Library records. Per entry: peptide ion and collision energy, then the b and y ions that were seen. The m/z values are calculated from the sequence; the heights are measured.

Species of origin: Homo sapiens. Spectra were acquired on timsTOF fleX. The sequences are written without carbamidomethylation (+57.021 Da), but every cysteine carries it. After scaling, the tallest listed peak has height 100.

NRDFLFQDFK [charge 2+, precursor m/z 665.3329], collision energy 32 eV
294.181	91	y2
386.178	61	b3
409.208	67	y3
533.247	100	b4
537.267	12	y4
646.331	73	b5
684.335	84	y5
793.399	100	b6
797.419	73	y6
921.458	55	b7
944.488	69	y7
1036.485	88	b8
1059.515	57	y8
1183.553	27	b9

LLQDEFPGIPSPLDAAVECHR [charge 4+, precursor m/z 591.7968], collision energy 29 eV
312.178	4	y2
350.663	16	y5²⁺
355.234	12	b3
386.182	10	y6²⁺
421.701	7	y7²⁺
470.261	8	b4
472.209	6	y3
479.214	6	y8²⁺
535.756	8	y9²⁺
584.282	94	y10²⁺
599.304	11	b5
601.251	23	y4
627.798	27	y11²⁺
676.325	100	y12²⁺
700.320	39	y5
732.867	11	y13²⁺
746.372	30	b6
761.378	13	y14²⁺
771.357	29	y6
809.904	8	y15²⁺
842.394	33	y7
843.425	17	b7
883.438	6	y16²⁺
900.446	58	b8
957.421	17	y8
1013.530	10	b9
1070.505	7	y9
1167.557	11	y10
1254.590	6	y11
1351.642	4	y12

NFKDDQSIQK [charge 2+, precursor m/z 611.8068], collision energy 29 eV
275.171	71	y2
475.287	51	y4
603.346	32	y5
620.267	40	b5
718.373	59	y6
748.326	68	b6
833.400	77	y7
835.358	68	b7
948.442	35	b8
961.495	100	y8
1076.501	39	b9

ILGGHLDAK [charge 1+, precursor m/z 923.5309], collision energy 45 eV
218.150	37	y2
446.261	22	y4
478.277	34	b5
583.320	48	y5
591.361	36	b6
640.341	51	y6
697.363	35	y7
706.388	46	b7
777.425	100	b8
810.447	25	y8

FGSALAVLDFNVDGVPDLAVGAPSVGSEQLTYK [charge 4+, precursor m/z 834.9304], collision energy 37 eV
363.166	34	b4
411.224	44	y3
476.250	100	b5
524.308	39	y4
547.287	23	b6
604.812	71	y11²⁺
640.330	49	y12²⁺
646.356	21	b7
652.366	26	y5
668.841	31	y13²⁺
753.894	35	y15²⁺
759.440	48	b8
781.409	65	y6
868.441	71	y7
874.467	25	b9
916.475	63	y18²⁺
925.463	44	y8
994.520	48	y20²⁺
1021.535	43	b10
1024.531	25	y9
1052.034	49	y21²⁺
1101.568	31	y22²⁺
1111.563	37	y10
1135.578	31	b11
1158.589	43	y23²⁺
1208.616	54	y11
1234.647	43	b12
1279.653	18	y12
1336.674	6	y13
1349.674	21	b13
1406.695	18	b14
1435.743	17	y14
1505.763	28	b15
1506.780	28	y15

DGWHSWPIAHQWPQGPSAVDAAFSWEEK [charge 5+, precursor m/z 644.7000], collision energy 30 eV
413.193	41	y6²⁺
496.194	36	b4
525.743	46	b9²⁺
583.226	42	b5
591.277	34	y4
594.273	60	b10²⁺
658.302	54	b11²⁺
678.309	56	y5
718.838	80	y13²⁺
751.342	45	b12²⁺
769.305	8	b6
799.868	32	b13²⁺
825.378	100	y6
863.897	78	b14²⁺
866.358	31	b7
892.408	60	b15²⁺
896.415	7	y7
979.442	41	b8
1019.969	65	b18²⁺
1050.479	26	b9
1082.479	19	y9
1162.535	23	b21²⁺
1198.054	43	b22²⁺
1315.104	66	b24²⁺

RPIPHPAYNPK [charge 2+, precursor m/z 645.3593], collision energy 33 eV
244.166	78	y2
254.161	20	b2
358.208	39	y3
367.245	23	b3
521.272	59	y4
592.309	9	y5
601.357	100	b5
689.362	80	y6
698.410	11	b6
769.447	58	b7
826.421	14	y7
923.473	40	y8
932.510	69	b8
1036.557	6	y9
1046.553	39	b9
1133.610	23	y10

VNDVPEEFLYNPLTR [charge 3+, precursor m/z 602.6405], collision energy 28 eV
329.146	83	b3
428.214	36	b4
486.303	84	y4
600.346	100	y5
654.309	8	b6
689.854	58	y11²⁺
763.410	73	y6
783.352	33	b7
876.494	35	y7
930.420	43	b8
1023.562	52	y8
1043.504	38	b9
1206.568	50	b10

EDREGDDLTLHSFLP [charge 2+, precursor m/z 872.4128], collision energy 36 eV
600.314	93	y5
702.269	72	b6
817.296	53	b7
927.530	100	y8
1031.428	85	b9
1042.557	55	y9
1144.512	34	b10
1281.571	76	b11
1368.603	92	b12

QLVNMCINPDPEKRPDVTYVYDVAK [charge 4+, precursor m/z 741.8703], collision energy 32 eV
317.218	64	y3
455.261	59	b4
586.302	55	b5
595.309	13	y5
746.332	92	b6
859.416	47	b7
890.467	44	y15²⁺
973.459	66	b8
996.507	100	y17²⁺
1053.529	54	y18²⁺
1057.556	61	y9
1070.512	88	b9
1110.071	56	y19²⁺
1185.539	42	b10
1190.086	37	y20²⁺

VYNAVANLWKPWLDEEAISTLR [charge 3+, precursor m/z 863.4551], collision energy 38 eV
263.139	31	b2
377.182	22	b3
389.251	12	y3
448.219	64	b4
476.283	32	y4
517.262	43	y9²⁺
547.287	47	b5
580.317	26	b10²⁺
589.367	43	y5
618.325	13	b6
628.843	46	b11²⁺
660.404	31	y6
715.370	28	y12²⁺
732.367	16	b7
778.425	17	b13²⁺
779.417	38	y13²⁺
789.446	39	y7
835.938	15	b14²⁺
845.452	41	b8
872.457	51	y14²⁺
900.459	32	b15²⁺
918.489	10	y8
928.999	28	y15²⁺
986.020	32	y16²⁺
1000.499	16	b17²⁺
1021.539	100	y17²⁺
1031.531	20	b9
1033.516	27	y9
1057.041	44	b18²⁺
1071.073	62	y18²⁺
1100.557	15	b19²⁺
1106.592	27	y19²⁺
1146.600	20	y10
1159.626	37	b10
1163.613	53	y20²⁺
1245.145	13	y21²⁺
1332.679	16	y11
1429.732	34	y12
1557.827	3	y13

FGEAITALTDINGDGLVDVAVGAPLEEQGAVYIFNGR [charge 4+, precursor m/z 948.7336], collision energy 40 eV
405.177	32	b4
493.252	8	y4
518.261	26	b5
562.796	57	y10²⁺
606.336	40	y5
619.309	29	b6
690.346	53	b7
769.399	37	y6
796.907	27	y14²⁺
803.430	29	b8
832.426	47	y15²⁺
860.936	38	y16²⁺
868.468	23	y7
904.477	61	b9
910.471	100	y17²⁺
939.505	42	y8
995.523	35	y19²⁺
996.526	36	y9
1019.504	27	b10
1053.037	40	y20²⁺
1124.585	28	y10
1132.589	37	b11
1246.631	15	b12
1253.627	22	y11
1382.670	23	y12

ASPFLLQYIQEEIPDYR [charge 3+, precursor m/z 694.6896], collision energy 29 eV
338.182	36	y2
516.282	45	b5
525.249	97	y8²⁺
550.262	100	y4
629.366	86	b6
663.322	38	y10²⁺
663.346	32	y5
727.352	32	y11²⁺
757.424	26	b7
792.389	29	y6
920.488	55	b8
921.431	35	y7
962.496	38	y15²⁺
1049.490	46	y8
1290.673	32	b11
1419.715	44	b12

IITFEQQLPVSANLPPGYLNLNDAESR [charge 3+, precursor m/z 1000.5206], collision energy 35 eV
577.258	72	y5
674.828	49	y12²⁺
691.301	44	y6
723.355	100	y13²⁺
779.897	77	y14²⁺
804.385	54	y7
915.953	60	y17²⁺
973.535	74	b8
1014.013	90	y19²⁺
1169.656	44	b10
1348.649	25	y12
1441.769	43	b13
1445.702	32	y13